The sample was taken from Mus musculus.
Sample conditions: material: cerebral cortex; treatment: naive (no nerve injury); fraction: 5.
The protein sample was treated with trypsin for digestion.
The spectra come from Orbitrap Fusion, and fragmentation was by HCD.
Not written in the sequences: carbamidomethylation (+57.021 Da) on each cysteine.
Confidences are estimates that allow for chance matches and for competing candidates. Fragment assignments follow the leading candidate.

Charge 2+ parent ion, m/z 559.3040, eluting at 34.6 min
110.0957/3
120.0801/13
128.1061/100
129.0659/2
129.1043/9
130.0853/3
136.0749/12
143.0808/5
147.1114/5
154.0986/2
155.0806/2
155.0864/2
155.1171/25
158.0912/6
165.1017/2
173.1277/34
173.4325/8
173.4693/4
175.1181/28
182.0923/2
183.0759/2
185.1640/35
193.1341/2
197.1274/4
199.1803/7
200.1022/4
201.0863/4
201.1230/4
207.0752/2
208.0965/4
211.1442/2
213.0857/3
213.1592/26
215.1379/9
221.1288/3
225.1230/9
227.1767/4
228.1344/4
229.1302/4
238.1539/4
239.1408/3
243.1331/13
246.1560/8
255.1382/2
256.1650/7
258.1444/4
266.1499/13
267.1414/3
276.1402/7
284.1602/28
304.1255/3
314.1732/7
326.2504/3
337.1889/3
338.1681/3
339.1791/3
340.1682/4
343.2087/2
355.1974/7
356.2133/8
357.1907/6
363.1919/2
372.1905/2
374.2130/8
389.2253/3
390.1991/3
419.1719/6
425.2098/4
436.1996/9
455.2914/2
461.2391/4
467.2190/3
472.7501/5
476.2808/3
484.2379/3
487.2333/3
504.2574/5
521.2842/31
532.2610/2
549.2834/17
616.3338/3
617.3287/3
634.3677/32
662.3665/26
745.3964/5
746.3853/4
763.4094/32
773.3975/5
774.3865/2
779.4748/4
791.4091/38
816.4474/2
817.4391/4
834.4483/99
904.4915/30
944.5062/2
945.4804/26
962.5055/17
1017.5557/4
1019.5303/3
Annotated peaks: 175.1181 [y1 +R], 246.1560 [y2 +A], 374.2130 [y3 +Q], 521.2842 [y4 +F], 634.3677 [y5 +I], 763.4094 [y6 +E], 834.4483 [y7 +A], 962.5055 [y8 +Q], 284.1602 [b2 +[+42.0106]-LQ], 355.1974 [b3 +A], 484.2379 [b4 +E], 158.0912 [y1-NH3], 229.1302 [y2-NH3], 357.1907 [y3-NH3], 504.2574 [y4-NH3], 745.3964 [y6-H2O], 746.3853 [y6-NH3], 945.4804 [y8-NH3], 472.7501 [y8-H2O 2+], 266.1499 [b2-H2O], 337.1889 [b3-H2O], 338.1681 [b3-NH3], 128.1061 [a1], 256.1650 [a2], 183.0759 [int AE-H2O], 200.1022 [int QA], 201.0863 [int AE], 215.1379 [int EI-CO], 225.1230 [int EI-H2O], 243.1331 [int EI], 314.1732 [int AEI], 372.1905 [int EIF-H2O], 390.1991 [int EIF], 461.2391 [int AEIF], 120.0801 [imm. F]
Likeliest peptide: [+42.0106]-LQAEIFQAR
How sure: 0.85
Close rivals: none
PTMs: acetylation on the N-terminus | Chemical formula: C50H80N14O15 | Explained intensity: 55% | Bonds covered: 8 of 8 | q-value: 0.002 | From protein: Apolipoprotein E (Apoe, P08226) | Residues: 262-270 | Organism: Mus musculus